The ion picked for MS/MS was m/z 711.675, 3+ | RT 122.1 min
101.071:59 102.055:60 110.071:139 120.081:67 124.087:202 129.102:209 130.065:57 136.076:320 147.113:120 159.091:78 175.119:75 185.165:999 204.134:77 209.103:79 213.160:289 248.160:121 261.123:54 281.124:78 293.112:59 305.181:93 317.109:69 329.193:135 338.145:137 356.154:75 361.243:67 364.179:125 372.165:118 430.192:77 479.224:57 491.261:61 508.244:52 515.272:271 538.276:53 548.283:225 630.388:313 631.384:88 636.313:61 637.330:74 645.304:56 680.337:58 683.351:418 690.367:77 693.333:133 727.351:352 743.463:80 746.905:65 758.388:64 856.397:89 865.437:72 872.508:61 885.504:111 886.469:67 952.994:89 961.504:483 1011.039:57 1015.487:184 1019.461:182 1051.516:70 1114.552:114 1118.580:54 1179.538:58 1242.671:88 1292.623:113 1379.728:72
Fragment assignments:
- 175.119: y1
- 329.193: y3
- 515.272: y4
- 727.351: y6
- 364.179: y6^2
- 856.397: y7
- 1019.461: y8
- 645.304: b5
- 758.388: b6
- 1015.487: b8
- 508.244: b8^2
- 1114.552: b9
- 101.071: Q immonium
- 102.055: E immonium
- 136.076: Y immonium
- 159.091: W immonium
Sequence: KLNEC[+57.0215]LQEVYEPDWPGR
Confidence: 0.99
Modifications: carbamidomethylation on C5; Elemental formula: C94H141N25O30S; Monoisotopic mass: 2131.9997 Da; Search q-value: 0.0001

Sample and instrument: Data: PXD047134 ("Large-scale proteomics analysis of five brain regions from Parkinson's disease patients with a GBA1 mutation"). Sample species: Homo sapiens. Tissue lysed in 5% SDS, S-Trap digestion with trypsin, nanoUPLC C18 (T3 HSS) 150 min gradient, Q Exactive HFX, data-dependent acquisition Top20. The sample: material: brain tissue; clinical group: idiopathic Parkinson's disease. Protease used: trypsin. Fragmentation was carried out by HCD.